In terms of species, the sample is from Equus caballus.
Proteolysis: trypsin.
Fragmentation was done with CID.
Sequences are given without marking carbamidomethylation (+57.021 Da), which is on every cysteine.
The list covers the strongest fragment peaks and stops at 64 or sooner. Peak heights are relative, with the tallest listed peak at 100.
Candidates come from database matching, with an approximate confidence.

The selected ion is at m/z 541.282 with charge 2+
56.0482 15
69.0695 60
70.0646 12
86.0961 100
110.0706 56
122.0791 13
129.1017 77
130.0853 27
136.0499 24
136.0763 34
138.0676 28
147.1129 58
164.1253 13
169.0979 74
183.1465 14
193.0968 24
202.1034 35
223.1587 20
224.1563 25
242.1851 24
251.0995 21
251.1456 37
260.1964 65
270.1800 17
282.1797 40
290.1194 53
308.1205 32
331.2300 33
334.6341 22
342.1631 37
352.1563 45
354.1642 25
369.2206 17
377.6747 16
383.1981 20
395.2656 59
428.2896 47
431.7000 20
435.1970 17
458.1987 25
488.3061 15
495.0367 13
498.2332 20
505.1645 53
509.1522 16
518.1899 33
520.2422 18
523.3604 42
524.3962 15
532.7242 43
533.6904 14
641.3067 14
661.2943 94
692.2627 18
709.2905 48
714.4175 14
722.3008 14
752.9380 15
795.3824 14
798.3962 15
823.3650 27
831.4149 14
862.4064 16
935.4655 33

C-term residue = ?
K = lysine.

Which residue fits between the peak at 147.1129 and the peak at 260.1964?
Difference 113.0835, in line with leucine or isoleucine (L/I) (residue mass 113.0841).

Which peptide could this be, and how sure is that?
HLNNDDILK
ID confidence: 0.99
Other contenders: nothing close

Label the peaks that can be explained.
imm. L/I 86.0961, imm. H 110.0706, y1-H2O 129.1017, y1-NH3 130.0853, y1 147.1129, a2 223.1587, y2-H2O 242.1851, b2 251.1456, y2 260.1964, y4 488.3061, b6-NH3 692.2627, b6 709.2905, y7 831.4149, b8 935.4655

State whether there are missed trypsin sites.
The peptide contains none.

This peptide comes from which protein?
Sperm equatorial segment protein 1 (SPESP1, A0A9L0RL64), residues 219 to 227.

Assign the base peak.
Identity of m/z 86.0961: imm. L/I - the immonium ion of leucine or isoleucine.